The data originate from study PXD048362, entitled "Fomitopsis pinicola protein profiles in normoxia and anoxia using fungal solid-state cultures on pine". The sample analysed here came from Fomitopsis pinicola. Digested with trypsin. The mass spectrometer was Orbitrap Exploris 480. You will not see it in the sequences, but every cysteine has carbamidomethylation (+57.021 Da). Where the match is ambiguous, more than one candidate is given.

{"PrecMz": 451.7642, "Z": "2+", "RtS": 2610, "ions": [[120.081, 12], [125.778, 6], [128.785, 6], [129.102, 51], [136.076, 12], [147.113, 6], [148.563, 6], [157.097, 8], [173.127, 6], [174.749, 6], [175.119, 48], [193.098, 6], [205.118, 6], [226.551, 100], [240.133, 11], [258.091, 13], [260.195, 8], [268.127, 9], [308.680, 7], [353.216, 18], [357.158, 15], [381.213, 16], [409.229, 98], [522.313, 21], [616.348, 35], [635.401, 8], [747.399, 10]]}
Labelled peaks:
ion	m/z
y(1)	175.119
y(3)	409.229
y(4)	522.313
y(5)	635.401
b(3)	268.127
b(4)	381.213
a(3)	240.133
a(4)	353.216
ID: (pyro)-QGVLLPHR
Probability: 99%
Modified residues: cyclisation to pyroglutamate on the N-terminus; Molecular formula: C41H67N13O10; Precursor mass error: +0.5 ppm; Matched intensity: 42%; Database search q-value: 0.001; Protein: 40S ribosomal protein S6 (FOMPIDRAFT_1022987, S8FVF2); Stretches of unproven order: Q1-V3, P6-H7